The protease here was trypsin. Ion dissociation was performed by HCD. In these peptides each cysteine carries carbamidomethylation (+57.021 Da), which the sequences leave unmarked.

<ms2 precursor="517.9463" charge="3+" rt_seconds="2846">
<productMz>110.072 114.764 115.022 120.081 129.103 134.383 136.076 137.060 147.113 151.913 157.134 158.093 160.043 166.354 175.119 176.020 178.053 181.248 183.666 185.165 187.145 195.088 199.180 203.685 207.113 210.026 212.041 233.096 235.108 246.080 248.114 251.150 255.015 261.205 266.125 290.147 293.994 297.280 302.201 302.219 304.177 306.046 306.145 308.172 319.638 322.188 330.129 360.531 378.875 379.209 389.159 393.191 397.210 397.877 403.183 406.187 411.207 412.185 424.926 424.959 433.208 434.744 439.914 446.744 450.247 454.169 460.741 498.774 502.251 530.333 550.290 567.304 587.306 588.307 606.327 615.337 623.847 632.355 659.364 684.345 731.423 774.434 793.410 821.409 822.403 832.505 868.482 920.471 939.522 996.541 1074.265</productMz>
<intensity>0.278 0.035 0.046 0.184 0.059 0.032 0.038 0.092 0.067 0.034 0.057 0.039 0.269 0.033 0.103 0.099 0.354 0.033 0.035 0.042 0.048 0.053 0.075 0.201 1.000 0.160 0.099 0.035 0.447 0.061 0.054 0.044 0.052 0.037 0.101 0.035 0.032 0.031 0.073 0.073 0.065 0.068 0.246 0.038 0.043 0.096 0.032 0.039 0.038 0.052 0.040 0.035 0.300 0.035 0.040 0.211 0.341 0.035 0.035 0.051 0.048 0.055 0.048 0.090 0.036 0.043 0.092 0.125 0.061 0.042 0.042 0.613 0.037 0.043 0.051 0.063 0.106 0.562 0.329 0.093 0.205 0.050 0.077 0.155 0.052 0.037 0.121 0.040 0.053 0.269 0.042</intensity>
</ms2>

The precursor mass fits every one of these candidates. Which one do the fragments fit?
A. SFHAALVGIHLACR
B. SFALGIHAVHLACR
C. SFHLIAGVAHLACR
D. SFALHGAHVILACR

Candidate D. b and y ions matched: 4 for A, 7 for B, 4 for C and 19 for D.

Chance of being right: 0.99
Assigned peaks:
207.113 a(2)
567.304 y(10) 2+
632.355 y(5)
235.108 b(2)
411.207 b(8) 2+
659.364 y(12) 2+
110.072 Imm-H
996.541 y(9)
306.145 b(3)
406.187 y(3)
731.423 y(6)
120.081 Imm-F
821.409 b(8)
498.774 y(9) 2+
868.482 y(7)
623.847 y(11) 2+
175.119 y(1)
266.125 internal-HGA
322.188 internal-ALH
684.345 b(7)
460.741 b(9) 2+
793.410 a(8)
434.744 y(7) 2+
939.522 y(8)
195.088 internal-HG
379.209 internal-ALHG
439.914 y(12) 3+
251.150 internal-LH
920.471 b(9)
403.183 internal-HGAH
389.159 y(3)-NH3
158.093 y(1)-NH3
308.172 y(5)-NH3 2+